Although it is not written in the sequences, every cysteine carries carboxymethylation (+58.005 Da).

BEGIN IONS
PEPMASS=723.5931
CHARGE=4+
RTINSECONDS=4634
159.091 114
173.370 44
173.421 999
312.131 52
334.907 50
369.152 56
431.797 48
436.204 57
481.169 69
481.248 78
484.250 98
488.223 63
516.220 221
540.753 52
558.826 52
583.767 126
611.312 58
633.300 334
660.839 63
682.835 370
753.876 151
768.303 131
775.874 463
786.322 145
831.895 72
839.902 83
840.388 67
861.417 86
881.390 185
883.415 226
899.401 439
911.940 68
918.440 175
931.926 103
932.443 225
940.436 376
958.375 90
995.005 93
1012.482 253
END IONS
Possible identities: unknown
Observed mass: 2890.343 Da

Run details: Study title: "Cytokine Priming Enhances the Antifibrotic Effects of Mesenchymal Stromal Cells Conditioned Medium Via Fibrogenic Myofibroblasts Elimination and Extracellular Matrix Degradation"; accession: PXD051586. Sample origin: Homo sapiens. Experimental condition: strain: adipose-derived mesenchymal stromal cells; material: conditioned medium; treatment: none (resting); extract: proteins retained on 3 kDa filter. The proteins were cleaved with trypsin. Acquisition instrument: Orbitrap Fusion.